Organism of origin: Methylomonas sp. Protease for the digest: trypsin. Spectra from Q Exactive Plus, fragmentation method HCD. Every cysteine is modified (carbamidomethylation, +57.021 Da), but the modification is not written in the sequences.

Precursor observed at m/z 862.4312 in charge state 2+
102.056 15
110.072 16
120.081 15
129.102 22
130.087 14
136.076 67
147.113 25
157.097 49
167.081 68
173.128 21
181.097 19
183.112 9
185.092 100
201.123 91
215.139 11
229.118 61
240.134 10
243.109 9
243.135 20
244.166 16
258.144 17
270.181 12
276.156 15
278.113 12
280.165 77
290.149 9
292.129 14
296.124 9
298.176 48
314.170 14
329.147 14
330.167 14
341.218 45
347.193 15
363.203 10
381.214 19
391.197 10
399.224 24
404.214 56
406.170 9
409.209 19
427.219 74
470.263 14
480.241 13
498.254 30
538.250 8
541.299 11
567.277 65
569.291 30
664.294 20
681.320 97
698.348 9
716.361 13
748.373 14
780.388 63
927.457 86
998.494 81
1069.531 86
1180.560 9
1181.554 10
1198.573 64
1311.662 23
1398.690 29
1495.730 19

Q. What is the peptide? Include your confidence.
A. VEPSLEAAFVNYGAEK
Conf.: confident, 99%

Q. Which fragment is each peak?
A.
mz,ion
102.056,imm(E)
120.081,imm(F)
129.102,y1-18
130.087,y1-17
136.076,imm(Y)
147.113,y1
157.097,internal-PS-28
167.081,internal-PS-18
185.092,internal-PS
201.123,a2
215.139,internal-LE-28
229.118,b2
243.135,internal-LE
258.144,y2-18
276.156,y2
278.113,internal-NY
290.149,internal-AAF
292.129,internal-YGA
298.176,a3
314.170,internal-LEA
330.167,y3-17
347.193,y3
404.214,y4
406.170,internal-NYGA
427.219,internal-EPSL
498.254,internal-PSLEA
567.277,y5
569.291,internal-PSLEAA
664.294,y6-17
681.320,y6
748.373,y14^2+
780.388,y7
927.457,y8
998.494,y9
1069.531,y10
1180.560,y11-18
1181.554,y11-17
1198.573,y11
1311.662,y12
1398.690,y13
1495.730,y14

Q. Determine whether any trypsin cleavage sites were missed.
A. No site was missed.